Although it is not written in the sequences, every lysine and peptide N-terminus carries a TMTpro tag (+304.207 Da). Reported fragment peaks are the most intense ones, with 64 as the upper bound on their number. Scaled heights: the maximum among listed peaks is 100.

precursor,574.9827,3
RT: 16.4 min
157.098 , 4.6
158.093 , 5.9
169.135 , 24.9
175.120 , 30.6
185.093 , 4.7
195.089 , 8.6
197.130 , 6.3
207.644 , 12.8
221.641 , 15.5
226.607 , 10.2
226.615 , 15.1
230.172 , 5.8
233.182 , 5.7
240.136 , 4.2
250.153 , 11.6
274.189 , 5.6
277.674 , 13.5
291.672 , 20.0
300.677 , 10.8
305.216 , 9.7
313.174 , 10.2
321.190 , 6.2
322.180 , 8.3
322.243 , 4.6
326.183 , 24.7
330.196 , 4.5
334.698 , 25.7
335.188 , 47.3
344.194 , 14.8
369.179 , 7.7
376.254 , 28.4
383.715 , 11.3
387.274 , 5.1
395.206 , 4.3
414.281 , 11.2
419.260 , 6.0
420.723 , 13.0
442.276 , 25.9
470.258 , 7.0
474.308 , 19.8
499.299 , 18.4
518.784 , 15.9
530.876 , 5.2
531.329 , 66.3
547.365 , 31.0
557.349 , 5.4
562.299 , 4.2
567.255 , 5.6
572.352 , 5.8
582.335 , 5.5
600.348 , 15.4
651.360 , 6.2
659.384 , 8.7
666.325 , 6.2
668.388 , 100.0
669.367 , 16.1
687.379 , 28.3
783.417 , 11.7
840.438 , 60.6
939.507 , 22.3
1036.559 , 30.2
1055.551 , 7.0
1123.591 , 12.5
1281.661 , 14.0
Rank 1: HGTSPVGDHGSLVR
Match confidence: firm, 99%
Modified residues: only the fixed ones
Theoretical neutral mass: 1721.9134 Da
Error: +7.5 ppm
Backbone bonds with an ion: 13 of 13
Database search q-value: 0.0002
Precursor neutral mass: 1721.926 Da
Residues whose order the peaks leave open: none
Assigned peaks: 175.120 y1 | 274.189 y2 | 387.274 y3 | 474.308 y4 | 531.329 y5 | 668.388 y6 | 334.698 y6²⁺ | 783.417 y7 | 840.438 y8 | 420.723 y8²⁺ | 939.507 y9 | 470.258 y9²⁺ | 1036.559 y10 | 518.784 y10²⁺ | 1123.591 y11 | 562.299 y11²⁺ | 1281.661 y13 | 442.276 b1 | 221.641 b1²⁺ | 499.299 b2 | 250.153 b2²⁺ | 600.348 b3 | 300.677 b3²⁺ | 687.379 b4 | 344.194 b4²⁺ | 1055.551 b8 | 158.093 y1-NH3 | 651.360 y6-NH3 | 326.183 y6-NH3²⁺ | 582.335 b3-H2O | 291.672 b3-H2O²⁺ | 669.367 b4-H2O | 335.188 b4-H2O²⁺ | 383.715 b5-H2O²⁺ | 414.281 a1 | 572.352 a3 | 659.384 a4 | 157.098 int. VG | 169.135 int. PV-CO | 185.093 int. SP | 195.089 int. HG | 197.130 int. PV | 369.179 int. PVGD | 395.206 int. HGSL | 305.216 intact tag

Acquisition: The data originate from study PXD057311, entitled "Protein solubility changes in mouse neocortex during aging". Organism: Mus musculus. Sample conditions: run type: fraction series; material: neocortex; fraction: basic pH fraction 54. Digest: trypsin. Peptides were fragmented with HCD and the spectra were recorded on Orbitrap Exploris 480.